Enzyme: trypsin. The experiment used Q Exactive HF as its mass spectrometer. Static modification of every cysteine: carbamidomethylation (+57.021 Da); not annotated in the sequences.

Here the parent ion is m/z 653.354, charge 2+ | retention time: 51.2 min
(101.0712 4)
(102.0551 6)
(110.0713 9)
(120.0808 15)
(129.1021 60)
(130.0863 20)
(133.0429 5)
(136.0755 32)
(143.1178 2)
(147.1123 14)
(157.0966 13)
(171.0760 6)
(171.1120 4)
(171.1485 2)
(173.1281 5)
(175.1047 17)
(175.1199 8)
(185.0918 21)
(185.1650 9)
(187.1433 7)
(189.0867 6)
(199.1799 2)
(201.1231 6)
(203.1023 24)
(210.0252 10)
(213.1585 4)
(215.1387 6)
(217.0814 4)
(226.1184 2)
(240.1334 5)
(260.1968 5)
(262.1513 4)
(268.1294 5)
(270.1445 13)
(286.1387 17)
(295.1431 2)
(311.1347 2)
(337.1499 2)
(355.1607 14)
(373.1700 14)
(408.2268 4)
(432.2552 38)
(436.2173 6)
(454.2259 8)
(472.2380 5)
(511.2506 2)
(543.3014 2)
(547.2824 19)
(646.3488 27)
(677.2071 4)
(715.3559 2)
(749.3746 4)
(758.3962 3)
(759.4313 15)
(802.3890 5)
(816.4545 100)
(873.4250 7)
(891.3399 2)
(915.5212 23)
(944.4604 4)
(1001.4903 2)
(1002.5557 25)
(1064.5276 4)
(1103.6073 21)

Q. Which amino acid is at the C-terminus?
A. R = arginine.

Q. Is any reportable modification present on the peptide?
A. Modifications to report: none.

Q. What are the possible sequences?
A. TTTSVGLVDGLSR
Estimated probability: 0.99

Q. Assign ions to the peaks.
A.
ion	m/z
internal-VG-CO	129.1021
internal-GL-CO	143.1178
internal-VG	157.0966
internal-TS-H2O	171.0760
internal-GL	171.1120
internal-LS-CO	173.1281
a2	175.1047
y1	175.1199
b2-H2O	185.0918
internal-LV-CO	185.1650
internal-TS	189.0867
internal-LS	201.1231
b2	203.1023
internal-LV	213.1585
y2	262.1513
b3-H2O	286.1387
b4-H2O	373.1700
y4	432.2552
b5-H2O	472.2380
y11-H2O++	543.3014
b6	547.2824
y6	646.3488
b8	759.4313
y8	816.4545
y9	915.5212
y10	1002.5557
y11	1103.6073

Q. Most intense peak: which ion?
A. The signal at m/z 816.4545 corresponds to y8, namely the last 8 residues (GLVDGLSR), charge 1+.

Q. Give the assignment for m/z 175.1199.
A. The ion y1 accounts for m/z 175.1199: the last residue (R), charge 1+.

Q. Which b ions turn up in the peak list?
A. b2, b6 and b8.

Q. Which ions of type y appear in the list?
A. y1, y2, y4, y6, y8, y9, y10 and y11.